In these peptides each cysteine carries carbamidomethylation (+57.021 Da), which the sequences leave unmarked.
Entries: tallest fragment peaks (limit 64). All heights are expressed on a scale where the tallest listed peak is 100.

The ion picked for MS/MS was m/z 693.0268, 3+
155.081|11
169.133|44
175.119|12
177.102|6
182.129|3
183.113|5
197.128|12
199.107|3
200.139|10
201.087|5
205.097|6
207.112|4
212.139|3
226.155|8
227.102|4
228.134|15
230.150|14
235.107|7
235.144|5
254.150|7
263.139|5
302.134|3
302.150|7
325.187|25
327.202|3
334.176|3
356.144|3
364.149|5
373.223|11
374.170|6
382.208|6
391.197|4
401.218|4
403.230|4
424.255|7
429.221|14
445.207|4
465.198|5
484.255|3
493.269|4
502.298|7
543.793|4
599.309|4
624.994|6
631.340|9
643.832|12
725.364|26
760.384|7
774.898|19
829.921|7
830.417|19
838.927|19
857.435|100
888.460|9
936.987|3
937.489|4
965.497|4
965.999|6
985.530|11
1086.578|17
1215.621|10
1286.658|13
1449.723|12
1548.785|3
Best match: FGPVQVYAETKPEEVVER (99%)
Chemical formula: C94H145N23O30
Bonds covered: 16 of 17
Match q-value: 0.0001
Species: Acetivibrio thermocellus
Observed mass: 2076.059 Da
Order not fixed by the main ion series: V16-E17
Assignments:
  857.435 y7+
  169.133 internal PV-CO
  725.364 y12++
  325.187 internal PVQ
  838.927 y14++
  774.898 y13++
  830.417 y14-NH3++
  1086.578 y9+
  228.134 internal VQ
  230.150 internal TK
  429.221 y7++
  1286.658 y11+
  643.832 y11++
  197.128 internal PV
  1449.723 y12+
  175.119 y1+
  373.223 a4+
  985.530 y8+
  155.081 internal GP
  1215.621 y10+
  200.139 internal VQ-CO
  631.340 y5+
  888.460 y15++
  226.155 internal KP
  502.298 y4+
  302.150 b3+
  235.107 internal YA
  829.921 y14-H2O++
  254.150 internal GPV
  760.384 y6+
  424.255 internal PVQV
  205.097 b2+
  965.999 y17++ isotope
  177.102 a2+
  382.208 internal GPVQ
  624.994 y16+++
  364.149 internal YAE
  235.144 internal VY-CO
  263.139 internal VY
  465.198 internal YAET
  201.087 internal AE
  965.497 y17++
  937.489 y16++ isotope
  391.197 internal QVY
  543.793 y9++
  403.230 y3+
  227.102 internal PE
  493.269 y8++
  599.309 y10-H2O++
  207.112 internal YA-CO
  401.218 b4+
  334.176 internal VYA
  1548.785 y13+
  356.144 internal PEE
  212.139 internal TK-H2O
  936.987 y16++
  327.202 internal VQV
  199.107 internal PE-CO
  302.134 internal AET

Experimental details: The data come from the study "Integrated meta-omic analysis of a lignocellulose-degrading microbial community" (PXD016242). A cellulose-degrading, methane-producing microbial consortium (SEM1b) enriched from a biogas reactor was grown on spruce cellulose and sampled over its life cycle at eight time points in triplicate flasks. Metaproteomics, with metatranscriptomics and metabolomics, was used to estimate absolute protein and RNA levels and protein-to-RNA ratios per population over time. Sample conditions: organism: SEM1b microbial consortium (Ruminiclostridium thermocellum, Coprothermobacter proteolyticus, Methanothermobacter thermautotrophicus and others); material: cells from culture; medium: spruce cellulose medium; time: 13 h. The protease here was trypsin. Fragmentation by HCD; spectra measured on Q Exactive.